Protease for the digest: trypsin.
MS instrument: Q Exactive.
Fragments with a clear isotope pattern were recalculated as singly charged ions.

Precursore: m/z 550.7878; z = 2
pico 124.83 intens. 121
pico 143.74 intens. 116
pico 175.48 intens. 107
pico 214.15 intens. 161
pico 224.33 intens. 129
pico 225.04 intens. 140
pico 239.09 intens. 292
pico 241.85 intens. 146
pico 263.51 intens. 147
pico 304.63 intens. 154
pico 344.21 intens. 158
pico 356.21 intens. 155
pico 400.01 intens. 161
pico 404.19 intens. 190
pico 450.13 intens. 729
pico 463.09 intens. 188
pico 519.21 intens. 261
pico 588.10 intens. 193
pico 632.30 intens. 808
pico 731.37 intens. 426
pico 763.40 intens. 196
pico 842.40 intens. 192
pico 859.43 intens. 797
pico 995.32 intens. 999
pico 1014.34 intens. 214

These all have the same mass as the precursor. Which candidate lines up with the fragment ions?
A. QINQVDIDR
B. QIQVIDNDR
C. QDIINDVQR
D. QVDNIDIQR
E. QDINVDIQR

Option B: QIQVIDNDR. Tally of matched b and y ions: 1 for A, 5 for B, 0 for C, 0 for D and 0 for E.

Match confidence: firm
Assignments: 214.15 = a2; 404.19 = y3; 519.21 = y4; 632.30 = y5; 731.37 = y6; 842.40 = y7-NH3; 859.43 = y7